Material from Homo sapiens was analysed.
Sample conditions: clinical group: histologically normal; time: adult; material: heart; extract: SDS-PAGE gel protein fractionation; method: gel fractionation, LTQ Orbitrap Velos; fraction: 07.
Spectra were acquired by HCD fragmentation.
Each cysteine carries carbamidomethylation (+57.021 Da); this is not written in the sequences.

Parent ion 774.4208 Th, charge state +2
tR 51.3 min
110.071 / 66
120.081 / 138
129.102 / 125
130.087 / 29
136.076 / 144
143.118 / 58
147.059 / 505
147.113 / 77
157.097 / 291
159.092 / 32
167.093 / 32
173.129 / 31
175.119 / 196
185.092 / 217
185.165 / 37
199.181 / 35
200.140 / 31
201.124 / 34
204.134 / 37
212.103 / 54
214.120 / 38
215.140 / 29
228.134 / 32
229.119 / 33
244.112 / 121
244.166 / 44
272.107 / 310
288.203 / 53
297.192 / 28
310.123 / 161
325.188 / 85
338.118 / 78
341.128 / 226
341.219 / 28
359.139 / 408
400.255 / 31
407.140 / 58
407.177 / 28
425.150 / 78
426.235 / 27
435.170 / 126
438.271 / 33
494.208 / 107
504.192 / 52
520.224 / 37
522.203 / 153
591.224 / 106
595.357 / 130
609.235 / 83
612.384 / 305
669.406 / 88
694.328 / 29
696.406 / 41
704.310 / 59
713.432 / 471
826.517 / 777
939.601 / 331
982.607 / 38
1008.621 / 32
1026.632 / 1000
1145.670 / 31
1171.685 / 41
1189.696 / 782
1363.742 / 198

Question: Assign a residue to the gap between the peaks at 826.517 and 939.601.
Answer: Gap: 113.084 | Match: leucine or isoleucine (L/I) | Residue mass: 113.084

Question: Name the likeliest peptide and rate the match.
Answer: (+43.01)-SPMYSIITPNILR
ID confidence: near certain, 99%

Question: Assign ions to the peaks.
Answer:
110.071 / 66 [none]
120.081 / 138 [none]
129.102 / 125 [none]
130.087 / 29 [none]
136.076 / 144 [immonium Y]
143.118 / 58 [none]
147.059 / 505 [none]
147.113 / 77 [none]
157.097 / 291 [none]
159.092 / 32 [none]
167.093 / 32 [none]
173.129 / 31 [int. SI-28]
175.119 / 196 [y1]
185.092 / 217 [none]
185.165 / 37 [none]
199.181 / 35 [none]
200.140 / 31 [int. NI-28]
201.124 / 34 [int. SI]
204.134 / 37 [none]
212.103 / 54 [int. PN]
214.120 / 38 [none]
215.140 / 29 [int. IT]
228.134 / 32 [int. NI]
229.119 / 33 [none]
244.112 / 121 [none]
244.166 / 44 [none]
272.107 / 310 [none]
288.203 / 53 [y2]
297.192 / 28 [none]
310.123 / 161 [none]
325.188 / 85 [int. PNI]
338.118 / 78 [none]
341.128 / 226 [b3-18]
341.219 / 28 [int. NIL]
359.139 / 408 [b3]
400.255 / 31 [none]
407.140 / 58 [none]
407.177 / 28 [none]
425.150 / 78 [none]
426.235 / 27 [int. ITPN]
435.170 / 126 [none]
438.271 / 33 [int. PNIL]
494.208 / 107 [a4]
504.192 / 52 [b4-18]
520.224 / 37 [none]
522.203 / 153 [b4]
591.224 / 106 [b5-18]
595.357 / 130 [y10^2]
609.235 / 83 [b5]
612.384 / 305 [y5]
669.406 / 88 [none]
694.328 / 29 [none]
696.406 / 41 [y6-17]
704.310 / 59 [b6-18]
713.432 / 471 [y6]
826.517 / 777 [y7]
939.601 / 331 [y8]
982.607 / 38 [none]
1008.621 / 32 [y9-18]
1026.632 / 1000 [y9]
1145.670 / 31 [none]
1171.685 / 41 [y10-18]
1189.696 / 782 [y10]
1363.742 / 198 [none]

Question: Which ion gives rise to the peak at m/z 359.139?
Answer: The m/z 359.139 peak is b3, meaning the first 3 residues (SPM), charge 1+.

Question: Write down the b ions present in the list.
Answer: b3, b4 and b5.